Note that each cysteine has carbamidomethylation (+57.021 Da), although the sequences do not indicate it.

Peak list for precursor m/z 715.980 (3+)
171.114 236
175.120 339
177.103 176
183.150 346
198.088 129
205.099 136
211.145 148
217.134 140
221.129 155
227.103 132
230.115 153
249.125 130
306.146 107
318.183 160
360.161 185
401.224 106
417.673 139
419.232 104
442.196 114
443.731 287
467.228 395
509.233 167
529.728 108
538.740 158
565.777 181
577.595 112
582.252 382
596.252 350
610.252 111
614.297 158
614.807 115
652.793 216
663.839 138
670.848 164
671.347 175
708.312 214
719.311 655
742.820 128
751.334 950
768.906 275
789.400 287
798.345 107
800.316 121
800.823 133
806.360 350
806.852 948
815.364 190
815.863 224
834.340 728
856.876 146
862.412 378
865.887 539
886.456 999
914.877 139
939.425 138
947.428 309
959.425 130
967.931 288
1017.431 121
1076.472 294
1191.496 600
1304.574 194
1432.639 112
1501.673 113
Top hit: LGFTQS[Phospho]QIDEIDHDYER (confident)
PTMs: phosphorylation on S6
Molecular formula: C89H133N24O36P
Bond coverage: 14 of 16
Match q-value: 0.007
Protein's organism: Homo sapiens
Neutral mass: 2144.918 Da
Peak identities: 751.334 y12-H3PO4(2+), 834.340 y6, 719.311 y5, 1191.496 y9, 865.887 y14-H3PO4(2+), 467.228 y3, 582.252 y4, 596.252 y9(2+), 175.120 y1, 947.428 y7, 1076.472 y8, 967.931 y16-H3PO4(2+), 171.114 b2, 815.863 y13-H3PO4(2+)+i, 652.793 y10(2+), 708.312 y11-NH3(2+), 1304.574 y10, 815.364 y13-H3PO4(2+), 360.161 y5(2+), 177.103 GF-CO internal, 318.183 b3, 538.740 y8(2+), 221.129 FT-CO internal, 230.115 TQ internal, 417.673 y6(2+), 914.877 y14(2+), 939.425 y15-H3PO4(2+), 205.099 GF internal, 800.823 y12(2+)+i, 249.125 FT internal, 800.316 y12(2+), 1501.673 y12-H3PO4, 1432.639 y11, 610.252 y14(3+), 529.728 y8-H2O(2+), 306.146 GFT internal, 401.224 b4-H2O, 419.232 b4

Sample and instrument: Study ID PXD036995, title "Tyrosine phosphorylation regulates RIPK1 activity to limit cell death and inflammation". The sample derives from Homo sapiens. The study asks how tyrosine phosphorylation of RIPK1 regulates TNF-induced cell death and inflammation. For the proteomics part, Flag-tagged human RIPK1 was overexpressed in HEK293T cells and immunoprecipitated to identify associated proteins, including candidate kinases, by LC-MS/MS of excised gel bands. Recorded for this sample: strain: HEK293T; material: cells; genotype: overexpression of Flag-tagged human RIPK1; treatment: anti-Flag pull-down of Flag-RIPK1; extract: anti-Flag immunoprecipitate, in-gel tryptic digest. Digestion protease: trypsin. The instrument in this experiment was Orbitrap Fusion; ions were fragmented by HCD.